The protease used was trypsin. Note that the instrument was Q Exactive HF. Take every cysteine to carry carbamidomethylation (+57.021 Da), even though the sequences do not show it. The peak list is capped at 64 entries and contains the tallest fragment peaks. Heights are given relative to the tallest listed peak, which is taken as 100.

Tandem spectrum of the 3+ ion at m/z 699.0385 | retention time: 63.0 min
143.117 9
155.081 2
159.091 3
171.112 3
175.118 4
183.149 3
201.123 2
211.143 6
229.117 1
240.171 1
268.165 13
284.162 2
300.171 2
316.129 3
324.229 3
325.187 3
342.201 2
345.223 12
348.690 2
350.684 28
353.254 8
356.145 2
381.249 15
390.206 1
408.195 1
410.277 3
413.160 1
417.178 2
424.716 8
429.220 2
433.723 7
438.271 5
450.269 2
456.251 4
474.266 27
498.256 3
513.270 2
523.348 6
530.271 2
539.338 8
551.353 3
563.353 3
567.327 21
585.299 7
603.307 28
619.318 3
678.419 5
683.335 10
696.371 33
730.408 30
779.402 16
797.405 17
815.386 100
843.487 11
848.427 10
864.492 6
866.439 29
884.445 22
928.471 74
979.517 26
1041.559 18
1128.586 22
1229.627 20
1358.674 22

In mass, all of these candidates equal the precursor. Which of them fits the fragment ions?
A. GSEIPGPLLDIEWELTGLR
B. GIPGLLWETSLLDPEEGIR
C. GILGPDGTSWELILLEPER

B, sequence GIPGLLWETSLLDPEEGIR. b and y ions matched: 4 for A, 17 for B and 3 for C.

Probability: 0.99
Peak labels: 143.117: a2 | 155.081: PG internal | 159.091: Imm-W | 171.112: b2 | 175.118: y1 | 183.149: IP-CO internal | 201.123: SL internal | 211.143: IP internal | 229.117: LD internal | 240.171: a3 | 268.165: b3 | 300.171: LW internal | 316.129: WE internal | 325.187: b4 | 342.201: LLD internal | 345.223: y3 | 350.684: y6²⁺ | 356.145: PEE internal | 381.249: IPGL internal | 408.195: y7²⁺ | 410.277: a5 | 417.178: WET internal | 438.271: b5 | 456.251: y4-H2O | 474.266: y4 | 551.353: b6 | 567.327: PGLLW internal | 585.299: y5-H2O | 603.307: y5 | 683.335: y6-NH3 | 696.371: PGLLWE internal | 815.386: y7 | 928.471: y8 | 1041.559: y9 | 1128.586: y10 | 1229.627: y11 | 1358.674: y12